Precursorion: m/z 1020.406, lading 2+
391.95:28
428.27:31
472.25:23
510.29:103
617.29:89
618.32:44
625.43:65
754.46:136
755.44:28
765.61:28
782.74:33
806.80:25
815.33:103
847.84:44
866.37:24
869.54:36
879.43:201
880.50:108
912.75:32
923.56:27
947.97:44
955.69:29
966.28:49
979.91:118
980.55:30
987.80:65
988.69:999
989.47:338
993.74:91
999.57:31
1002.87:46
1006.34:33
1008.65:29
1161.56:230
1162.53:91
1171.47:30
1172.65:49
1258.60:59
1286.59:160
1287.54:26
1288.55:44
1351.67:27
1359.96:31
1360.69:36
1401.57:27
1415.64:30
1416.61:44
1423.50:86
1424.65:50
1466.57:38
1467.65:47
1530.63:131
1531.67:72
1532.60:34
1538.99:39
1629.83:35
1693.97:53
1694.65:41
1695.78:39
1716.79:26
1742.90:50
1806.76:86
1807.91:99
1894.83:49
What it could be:
- SEREDM[Oxidation]DYEDEDYISK (0.99)
Calculated mass: 2038.7950 Da; Share of listed intensity explained: 39%; From protein: Flagellar M-ring protein (fliF, Q18CY4); Location: 456-471; Organism: Clostridioides difficile; Measured neutral mass: 2038.797 Da
Peak assignments: y4 = 510.29; b5 = 617.29; b5 isotope = 618.32; y5 = 625.43; y6 = 754.46; y6 isotope = 755.44; y7 = 869.54; b7 = 879.43; b7 isotope = 880.50; y8-H2O = 980.55; y9 = 1161.56; y9 isotope = 1162.53; b9 = 1171.47; b10 = 1286.59; b10 isotope = 1287.54; b11 = 1415.64; y11 = 1423.50; y11 isotope = 1424.65; b12 = 1530.63; b12 isotope = 1531.67; b14 = 1806.76; b14 isotope = 1807.91

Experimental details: The sample was prepared from Clostridioides difficile 050-P50-2011. Sample conditions: material: cells (cytoplasmic proteome); genotype: wild type; treatment: high iron; dose: 15 µM iron; time: exponential growth phase; medium: Clostridium difficile minimal medium (CDMM). Digestion: trypsin. Note that the data were acquired on LTQ Orbitrap Elite with CID fragmentation. Fragments were measured at unit resolution, so match them within 0.5 m/z.